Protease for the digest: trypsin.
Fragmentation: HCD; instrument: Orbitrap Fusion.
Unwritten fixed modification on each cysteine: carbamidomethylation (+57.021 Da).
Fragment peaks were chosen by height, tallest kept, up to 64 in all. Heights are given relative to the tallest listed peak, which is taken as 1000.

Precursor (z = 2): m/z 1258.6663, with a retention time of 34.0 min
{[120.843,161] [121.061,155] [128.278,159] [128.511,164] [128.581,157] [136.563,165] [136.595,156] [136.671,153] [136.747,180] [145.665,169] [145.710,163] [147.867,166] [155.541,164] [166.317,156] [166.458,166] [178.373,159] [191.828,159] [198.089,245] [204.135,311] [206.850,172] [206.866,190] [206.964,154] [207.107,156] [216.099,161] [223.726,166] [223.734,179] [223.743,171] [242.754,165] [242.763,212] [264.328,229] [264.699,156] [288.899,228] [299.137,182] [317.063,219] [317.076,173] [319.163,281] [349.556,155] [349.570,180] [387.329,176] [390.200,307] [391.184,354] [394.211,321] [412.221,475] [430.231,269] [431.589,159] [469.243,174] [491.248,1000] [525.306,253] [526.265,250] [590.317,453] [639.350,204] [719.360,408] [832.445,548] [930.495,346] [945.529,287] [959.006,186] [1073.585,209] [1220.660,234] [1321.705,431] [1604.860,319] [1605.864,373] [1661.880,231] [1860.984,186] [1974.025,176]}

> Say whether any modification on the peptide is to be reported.
No, nothing to report.

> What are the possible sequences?
GSAITLGGPTGPSVTFQILEVTADGK (confidence 99%)

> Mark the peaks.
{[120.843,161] [none] [121.061,155] [none] [128.278,159] [none] [128.511,164] [none] [128.581,157] [none] [136.563,165] [none] [136.595,156] [none] [136.671,153] [none] [136.747,180] [none] [145.665,169] [none] [145.710,163] [none] [147.867,166] [none] [155.541,164] [none] [166.317,156] [none] [166.458,166] [none] [178.373,159] [none] [191.828,159] [none] [198.089,245] [b(3)-H2O] [204.135,311] [y(2)] [206.850,172] [none] [206.866,190] [none] [206.964,154] [none] [207.107,156] [none] [216.099,161] [b(3)] [223.726,166] [none] [223.734,179] [none] [223.743,171] [none] [242.754,165] [none] [242.763,212] [none] [264.328,229] [none] [264.699,156] [none] [288.899,228] [none] [299.137,182] [none] [317.063,219] [none] [317.076,173] [none] [319.163,281] [y(3)] [349.556,155] [none] [349.570,180] [none] [387.329,176] [none] [390.200,307] [y(4)] [391.184,354] [none] [394.211,321] [none] [412.221,475] [b(5)-H2O] [430.231,269] [b(5)] [431.589,159] [none] [469.243,174] [none] [491.248,1000] [y(5)] [525.306,253] [b(6)-H2O] [526.265,250] [none] [590.317,453] [y(6)] [639.350,204] [b(8)-H2O] [719.360,408] [y(7)] [832.445,548] [y(8)] [930.495,346] [y(18)++] [945.529,287] [y(9)] [959.006,186] [y(19)++] [1073.585,209] [y(10)] [1220.660,234] [y(11)] [1321.705,431] [y(12)] [1604.860,319] [y(15)] [1605.864,373] [y(15) 13C] [1661.880,231] [y(16)] [1860.984,186] [none] [1974.025,176] [y(20)]}

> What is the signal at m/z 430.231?
m/z 430.231 is identified as b(5), representing the first 5 residues (GSAIT), charge 1+.

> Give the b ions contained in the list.
b3 and b5.